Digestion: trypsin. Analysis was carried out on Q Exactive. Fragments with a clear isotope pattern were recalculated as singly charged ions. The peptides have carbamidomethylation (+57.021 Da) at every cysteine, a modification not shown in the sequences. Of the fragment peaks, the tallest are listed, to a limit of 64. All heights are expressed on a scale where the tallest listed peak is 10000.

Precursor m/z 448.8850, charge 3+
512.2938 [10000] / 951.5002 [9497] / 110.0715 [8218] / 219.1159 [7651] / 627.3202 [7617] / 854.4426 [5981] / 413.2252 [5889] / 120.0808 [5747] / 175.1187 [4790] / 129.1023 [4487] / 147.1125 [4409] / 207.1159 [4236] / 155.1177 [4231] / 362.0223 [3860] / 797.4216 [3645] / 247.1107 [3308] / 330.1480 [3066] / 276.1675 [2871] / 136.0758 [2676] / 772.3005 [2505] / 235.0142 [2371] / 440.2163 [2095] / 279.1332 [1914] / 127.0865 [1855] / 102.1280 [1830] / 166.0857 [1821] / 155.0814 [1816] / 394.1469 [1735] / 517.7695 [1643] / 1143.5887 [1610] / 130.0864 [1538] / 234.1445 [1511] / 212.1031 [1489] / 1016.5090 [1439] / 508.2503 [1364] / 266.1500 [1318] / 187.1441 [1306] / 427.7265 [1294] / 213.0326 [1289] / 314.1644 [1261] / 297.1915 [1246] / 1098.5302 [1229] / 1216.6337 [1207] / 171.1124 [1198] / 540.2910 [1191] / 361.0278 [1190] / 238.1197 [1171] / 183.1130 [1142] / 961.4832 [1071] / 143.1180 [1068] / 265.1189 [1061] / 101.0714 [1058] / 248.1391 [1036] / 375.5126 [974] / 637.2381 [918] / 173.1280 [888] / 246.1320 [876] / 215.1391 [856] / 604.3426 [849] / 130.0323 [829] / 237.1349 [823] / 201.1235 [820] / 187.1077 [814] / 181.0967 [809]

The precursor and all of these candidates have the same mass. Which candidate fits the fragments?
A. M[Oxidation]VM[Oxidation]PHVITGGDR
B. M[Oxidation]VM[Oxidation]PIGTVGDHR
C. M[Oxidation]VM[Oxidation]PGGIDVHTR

Answer: C, M[Oxidation]VM[Oxidation]PGGIDVHTR. b and y ions with a match: 7 for A, 7 for B and 14 for C.

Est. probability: 0.99
Annotated peaks:
512.2938: y4+
951.5002: y9+
110.0715: immonium H
219.1159: a2+
627.3202: y5+
854.4426: y8+
413.2252: y3+
175.1187: y1+
207.1159: y3++
797.4216: y7+
247.1107: b2+
330.1480: b3-CH4SO+
276.1675: y2+
440.2163: internal PGGID
127.0865: internal PG-CO
155.0814: internal PG
394.1469: b3+
212.1031: internal PGG
427.7265: y8++
314.1644: y5++
1098.5302: y10+
171.1124: internal GI
183.1130: b2-CH4SO+
143.1180: internal GI-CO
248.1391: y4-NH3++
237.1349: internal VH